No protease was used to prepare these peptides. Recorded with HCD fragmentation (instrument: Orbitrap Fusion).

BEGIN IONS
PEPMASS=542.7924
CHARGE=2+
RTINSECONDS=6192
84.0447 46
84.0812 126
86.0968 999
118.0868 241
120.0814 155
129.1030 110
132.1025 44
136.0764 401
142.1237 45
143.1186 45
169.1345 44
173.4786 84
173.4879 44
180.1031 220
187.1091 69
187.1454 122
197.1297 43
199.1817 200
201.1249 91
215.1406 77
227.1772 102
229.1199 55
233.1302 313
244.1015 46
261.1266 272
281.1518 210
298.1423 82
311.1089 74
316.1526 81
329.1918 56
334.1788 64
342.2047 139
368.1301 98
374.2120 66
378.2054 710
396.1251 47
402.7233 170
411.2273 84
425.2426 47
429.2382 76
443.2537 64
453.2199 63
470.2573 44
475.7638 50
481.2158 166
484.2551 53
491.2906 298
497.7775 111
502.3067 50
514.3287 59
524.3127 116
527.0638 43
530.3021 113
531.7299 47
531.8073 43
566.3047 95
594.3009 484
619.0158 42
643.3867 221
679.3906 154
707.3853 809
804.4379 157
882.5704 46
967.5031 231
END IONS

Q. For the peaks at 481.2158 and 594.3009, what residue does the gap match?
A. A residue mass of 113.0841, that of leucine or isoleucine (L/I), matches the observed gap of 113.0851.

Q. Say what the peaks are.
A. immonium L/I (86.0968); b6 (707.3853); y3 (378.2054); b5 (594.3009); immonium Y (136.0764); y4 (491.2906); b2 (261.1266); y1 (118.0868); b8 (967.5031); b6-CH4SO (643.3867); y2 (281.1518); internal IL-CO (199.1817); b4 (481.2158); b7 (804.4379); a6 (679.3906); b5-CH4SO (530.3021); internal IL (227.1772); internal M[+15.9949]YG (368.1301); a5 (566.3047); internal M[+15.9949]Y (311.1089); internal LPY (374.2120); internal YGI (334.1788); a4 (453.2199); b2-CH4SO (197.1297)

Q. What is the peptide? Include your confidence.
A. LM[+15.9949]YGILPYV
Assignment confidence: high

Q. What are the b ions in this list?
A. b2, b4, b5, b6, b7 and b8.

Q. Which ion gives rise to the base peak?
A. Peak at m/z 86.0968, assigned immonium L/I: the immonium ion of leucine or isoleucine.

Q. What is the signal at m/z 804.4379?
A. Ion: b7. m/z: 804.4379. Corresponds to the first 7 residues (LMYGILP), charge 1+.

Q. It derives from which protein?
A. Sodium-dependent phosphate transporter 2 (SLC20A2, Q08357), residues 644 to 652.